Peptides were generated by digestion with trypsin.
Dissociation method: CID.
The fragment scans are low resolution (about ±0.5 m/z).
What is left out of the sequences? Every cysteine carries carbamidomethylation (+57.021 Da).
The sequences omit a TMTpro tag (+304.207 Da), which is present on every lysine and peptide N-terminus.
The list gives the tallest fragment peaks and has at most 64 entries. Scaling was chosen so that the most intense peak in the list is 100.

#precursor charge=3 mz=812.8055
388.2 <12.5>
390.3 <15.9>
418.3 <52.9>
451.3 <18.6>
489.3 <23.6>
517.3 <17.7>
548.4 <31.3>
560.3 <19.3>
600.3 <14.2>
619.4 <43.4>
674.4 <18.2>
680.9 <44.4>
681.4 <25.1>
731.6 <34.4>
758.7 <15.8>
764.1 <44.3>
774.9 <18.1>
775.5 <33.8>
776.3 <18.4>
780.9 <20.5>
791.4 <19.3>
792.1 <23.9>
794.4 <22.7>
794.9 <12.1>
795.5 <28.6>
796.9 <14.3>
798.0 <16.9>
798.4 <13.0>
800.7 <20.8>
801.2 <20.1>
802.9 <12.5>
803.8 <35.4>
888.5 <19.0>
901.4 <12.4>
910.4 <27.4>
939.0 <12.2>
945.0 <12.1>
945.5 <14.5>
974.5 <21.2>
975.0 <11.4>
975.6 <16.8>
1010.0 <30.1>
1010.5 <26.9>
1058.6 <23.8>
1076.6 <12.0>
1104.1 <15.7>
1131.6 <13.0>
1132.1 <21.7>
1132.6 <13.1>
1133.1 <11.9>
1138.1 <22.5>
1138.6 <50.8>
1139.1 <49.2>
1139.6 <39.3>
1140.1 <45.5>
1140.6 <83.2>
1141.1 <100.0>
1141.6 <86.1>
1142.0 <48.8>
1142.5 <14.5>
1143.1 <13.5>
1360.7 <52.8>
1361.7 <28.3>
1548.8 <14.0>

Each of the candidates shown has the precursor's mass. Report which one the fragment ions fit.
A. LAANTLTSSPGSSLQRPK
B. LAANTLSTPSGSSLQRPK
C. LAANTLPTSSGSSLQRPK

Answer: B, LAANTLSTPSGSSLQRPK.

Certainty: 99%
Fragment annotation: a1 at 390.3; b1 at 418.3; y1 at 451.3; b2 at 489.3; y2 at 548.4; b3 at 560.3; b4 at 674.4; y10²⁺ at 680.9; y11²⁺ at 731.6; y12²⁺ at 774.9; b5 at 775.5; b5+i at 776.3; b14²⁺ at 802.9; b6 at 888.5; y15²⁺ at 939.0; b16²⁺ at 945.0; y16²⁺ at 974.5; y17²⁺ at 1010.0; b8-H2O at 1058.6; b8 at 1076.6; y10 at 1360.7; y10+i at 1361.7; y12 at 1548.8